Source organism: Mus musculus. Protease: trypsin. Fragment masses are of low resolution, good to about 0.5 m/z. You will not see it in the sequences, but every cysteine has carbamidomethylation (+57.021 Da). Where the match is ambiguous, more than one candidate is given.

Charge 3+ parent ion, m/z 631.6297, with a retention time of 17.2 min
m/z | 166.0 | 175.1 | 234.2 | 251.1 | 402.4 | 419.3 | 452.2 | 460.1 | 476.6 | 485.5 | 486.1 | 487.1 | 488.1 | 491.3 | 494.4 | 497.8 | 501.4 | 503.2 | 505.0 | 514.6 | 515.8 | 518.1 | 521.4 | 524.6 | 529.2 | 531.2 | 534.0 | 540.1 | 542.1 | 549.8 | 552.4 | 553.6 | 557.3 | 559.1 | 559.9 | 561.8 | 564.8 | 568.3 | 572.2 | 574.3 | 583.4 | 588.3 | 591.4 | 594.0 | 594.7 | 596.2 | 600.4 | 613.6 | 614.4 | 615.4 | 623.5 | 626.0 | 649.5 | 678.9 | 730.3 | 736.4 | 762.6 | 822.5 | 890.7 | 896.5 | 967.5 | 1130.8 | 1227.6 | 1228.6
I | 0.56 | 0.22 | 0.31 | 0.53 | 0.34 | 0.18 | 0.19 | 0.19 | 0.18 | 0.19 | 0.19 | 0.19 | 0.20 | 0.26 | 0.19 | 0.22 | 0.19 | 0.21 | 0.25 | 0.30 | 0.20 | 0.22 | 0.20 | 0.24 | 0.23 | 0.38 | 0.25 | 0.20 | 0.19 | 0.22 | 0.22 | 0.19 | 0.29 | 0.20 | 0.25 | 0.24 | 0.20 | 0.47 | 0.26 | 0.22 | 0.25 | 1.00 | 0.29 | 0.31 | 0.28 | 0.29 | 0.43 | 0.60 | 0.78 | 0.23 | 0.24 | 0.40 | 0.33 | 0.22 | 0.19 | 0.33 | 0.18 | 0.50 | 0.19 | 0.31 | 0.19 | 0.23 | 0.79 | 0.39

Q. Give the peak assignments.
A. 175.1 y1 | 649.5 y5 | 736.4 y6 | 896.5 y7 | 967.5 y8 | 1227.6 y10 | 614.4 y10²⁺ | 890.7 y15²⁺ | 251.1 b2 | 531.2 b14³⁺ | 762.6 y13-H2O²⁺ | 626.0 precursor-H2O³⁺ | 1228.6 y10 iso1

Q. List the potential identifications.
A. IHTGEKPYACSECGKR (99%)

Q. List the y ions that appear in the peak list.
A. y1, y5, y6, y7, y8, y10 and y15.

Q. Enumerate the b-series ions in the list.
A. b2 and b14.